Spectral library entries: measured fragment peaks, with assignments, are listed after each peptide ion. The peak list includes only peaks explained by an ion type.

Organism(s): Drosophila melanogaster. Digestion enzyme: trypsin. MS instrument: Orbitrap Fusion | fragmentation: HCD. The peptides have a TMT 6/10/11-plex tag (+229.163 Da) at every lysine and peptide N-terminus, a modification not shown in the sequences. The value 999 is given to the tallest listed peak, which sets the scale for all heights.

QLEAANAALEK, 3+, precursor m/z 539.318
230.170	469	intact tag
257.125	86	int AAN
358.229	130	b1+
376.276	999	y1+
471.313	170	b2+
487.308	98	y2-H2O+
505.319	805	y2+
600.356	507	b3+
618.403	577	y3+
653.383	75	b4-H2O+
671.394	678	b4+
689.441	252	y4+
742.431	541	b5+
760.479	50	y5+
856.474	334	b6+
927.511	113	b7+
998.549	75	b8+
Certainty: almost certain

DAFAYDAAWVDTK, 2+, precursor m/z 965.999
120.081	63	immonium F
136.076	88	immonium Y
159.092	94	immonium W
230.170	999	intact tag
345.197	377	b1+
350.134	37	int AYD
376.275	371	y1+
388.239	168	a2+
416.234	332	b2+
477.323	626	y2+
535.307	161	a3+
563.302	374	b3+
592.350	216	y3+
606.344	75	a4+
634.339	390	b4+
691.419	174	y4+
769.409	54	a5+
797.403	140	b5+
877.498	150	y5+
912.430	513	b6+
948.535	98	y6+
983.467	328	b7+
1019.572	165	y7+
1026.505	36	a8+
1054.504	330	b8+
1134.600	77	y8+
1212.588	50	a9+
1240.582	80	b9+
1297.661	52	y9+
1339.651	40	b10+
1368.700	46	y10+
1454.678	65	b11+
Certainty: almost certain

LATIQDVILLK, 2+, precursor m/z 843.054
230.170	999	intact tag
244.093	98	int QD
315.259	285	a1+
343.161	81	int QDV
343.254	522	b1+
357.177	51	int IQD
376.275	739	y1+
386.296	85	a2+
414.291	453	b2+
456.245	54	int IQDV
487.344	87	a3+
489.360	478	y2+
497.328	94	b3-H2O+
515.339	641	b3+
600.428	97	a4+
602.444	512	y3+
610.413	97	b4-H2O+
628.423	325	b4+
715.528	318	y4+
728.487	43	a5+
756.482	183	b5+
814.597	322	y5+
834.048	68	precursor-H2O++
834.546	91	precursor-NH3++
871.509	910	b6+
929.624	195	y6+
942.583	52	a7+
970.577	527	b7+
1040.657	56	y7-NH3+
1057.682	220	y7+
1083.661	377	b8+
1170.766	91	y8+
1196.745	218	b9+
1271.814	104	y9+
1309.829	80	b10+
1342.850	126	y10+
Certainty: almost certain